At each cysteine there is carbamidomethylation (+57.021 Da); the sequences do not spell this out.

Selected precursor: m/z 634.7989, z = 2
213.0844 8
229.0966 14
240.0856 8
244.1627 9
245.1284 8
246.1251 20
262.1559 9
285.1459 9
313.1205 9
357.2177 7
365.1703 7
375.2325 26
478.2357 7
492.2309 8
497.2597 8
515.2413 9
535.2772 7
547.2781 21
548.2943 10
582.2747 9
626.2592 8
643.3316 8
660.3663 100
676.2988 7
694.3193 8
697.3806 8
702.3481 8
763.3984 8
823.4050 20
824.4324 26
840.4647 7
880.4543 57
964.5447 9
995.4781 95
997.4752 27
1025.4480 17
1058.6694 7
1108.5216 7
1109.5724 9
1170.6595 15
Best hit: CLDGYIGDSIR, confident, 99%
Modified residues: only the fixed ones
Intensity explained: 50%
Backbone bonds with an ion: 5 of 10
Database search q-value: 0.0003
Source protein: Laminin subunit alpha-4 (Lama4, P97927)
Taxon: Mus musculus
Observed mass: 1267.583 Da
Order not shown by the fragments: C1-L2, G4-Y5, G7-D8, S9-R11
Peaks accounted for:
213.0844 8 none
229.0966 14 none
240.0856 8 none
244.1627 9 none
245.1284 8 none
246.1251 20 a2
262.1559 9 none
285.1459 9 none
313.1205 9 none
357.2177 7 y3-18
365.1703 7 none
375.2325 26 y3
478.2357 7 none
492.2309 8 none
497.2597 8 none
515.2413 9 none
535.2772 7 none
547.2781 21 y5
548.2943 10 none
582.2747 9 none
626.2592 8 none
643.3316 8 y6-17
660.3663 100 y6
676.2988 7 none
694.3193 8 none
697.3806 8 none
702.3481 8 none
763.3984 8 none
823.4050 20 none
824.4324 26 none
840.4647 7 none
880.4543 57 y8
964.5447 9 none
995.4781 95 y9
997.4752 27 none
1025.4480 17 none
1058.6694 7 none
1108.5216 7 none
1109.5724 9 none
1170.6595 15 none

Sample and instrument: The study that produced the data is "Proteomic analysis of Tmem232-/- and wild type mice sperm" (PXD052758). Organism of origin: Mus musculus. Recorded for this sample: material: sperm from caudal epididymis; time: 8 weeks old; multiplexed genotypes: Tmem232 knockout and wild type. Cleavage enzyme: trypsin. Mass spectrometer used: timsTOF Pro. Fragment m/z values are singly charged equivalents where a charge could be assigned, and as recorded otherwise.